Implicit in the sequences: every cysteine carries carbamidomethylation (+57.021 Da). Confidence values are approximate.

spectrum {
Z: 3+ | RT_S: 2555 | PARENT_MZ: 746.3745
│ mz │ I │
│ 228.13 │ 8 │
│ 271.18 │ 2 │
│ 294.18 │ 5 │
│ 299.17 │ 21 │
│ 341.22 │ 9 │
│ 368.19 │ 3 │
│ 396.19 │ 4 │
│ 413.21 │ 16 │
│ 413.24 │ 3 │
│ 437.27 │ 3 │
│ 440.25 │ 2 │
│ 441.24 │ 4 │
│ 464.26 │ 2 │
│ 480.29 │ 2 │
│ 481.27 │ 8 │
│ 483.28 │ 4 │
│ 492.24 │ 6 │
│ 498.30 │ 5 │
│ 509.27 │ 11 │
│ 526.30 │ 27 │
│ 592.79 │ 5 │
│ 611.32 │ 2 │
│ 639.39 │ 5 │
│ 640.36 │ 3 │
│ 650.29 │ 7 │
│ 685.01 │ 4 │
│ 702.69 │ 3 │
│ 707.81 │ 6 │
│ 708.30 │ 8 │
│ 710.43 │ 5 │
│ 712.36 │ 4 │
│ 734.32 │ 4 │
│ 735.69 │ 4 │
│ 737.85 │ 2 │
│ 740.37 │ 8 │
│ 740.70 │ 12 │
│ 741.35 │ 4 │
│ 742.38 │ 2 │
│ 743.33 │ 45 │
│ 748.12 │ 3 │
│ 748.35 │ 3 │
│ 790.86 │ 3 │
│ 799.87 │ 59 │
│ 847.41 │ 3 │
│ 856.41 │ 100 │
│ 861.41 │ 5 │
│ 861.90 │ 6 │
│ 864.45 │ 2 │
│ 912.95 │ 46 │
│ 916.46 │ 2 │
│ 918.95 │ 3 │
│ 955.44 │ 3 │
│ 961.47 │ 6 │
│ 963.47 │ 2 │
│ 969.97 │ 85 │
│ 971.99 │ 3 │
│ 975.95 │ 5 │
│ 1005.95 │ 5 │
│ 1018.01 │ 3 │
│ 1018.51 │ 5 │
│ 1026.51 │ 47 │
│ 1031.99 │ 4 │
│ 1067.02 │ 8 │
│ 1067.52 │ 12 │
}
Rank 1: NALNILLADDDEDDRLFFK
P(correct): 0.99
Also possible: none
Modified residues: none; Chemical formula: C99H153N25O34; Monoisotopic mass: 2236.1012 Da; Cleavages seen: 13 of 18; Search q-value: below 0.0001; Measured neutral mass: 2236.102 Da; Residues whose order the peaks leave open: N1-A2, D11-D13, R15-L16, F18-K19
Fragment ions:
mz,ion
228.13,int LN
271.18,a3
294.18,y2
299.17,b3
341.22,int LNI
396.19,b4-NH3
413.21,b4
413.24,y6(2+)
441.24,y3
498.30,a5
509.27,b5-NH3
526.30,b5
592.79,y9(2+)
639.39,b6
650.29,y10(2+)
707.81,y11(2+)
710.43,y5
734.32,y12-H2O(2+)
740.37,precursor-H2O(3+)
740.70,precursor-NH3(3+)
743.33,y12(2+)
790.86,y13-H2O(2+)
799.87,y13(2+)
847.41,y14-H2O(2+)
856.41,y14(2+)
912.95,y15(2+)
961.47,y16-NH3(2+)
963.47,b17-H2O(2+)
969.97,y16(2+)
1018.01,y17-NH3(2+)
1018.51,y17-NH3(2+)+i
1026.51,y17(2+)

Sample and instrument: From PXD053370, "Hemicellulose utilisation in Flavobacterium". Organism(s): Flavobacterium sp. F52. Cultures harvested at mid-late growth, lysed by boiling in LDS buffer, single SDS-PAGE gel band excised, reduced/alkylated, trypsin digested; nanoLC-ESI-MS/MS on Orbitrap Fusion, 60 min gradient, 25 cm column; MaxQuant LFQ. Recorded for this sample: strain: DSM2064 (UW101); material: whole cells; medium: minimal A medium with xyloglucan. The proteins were cleaved with trypsin. Tandem mass spectra were obtained on Orbitrap Fusion.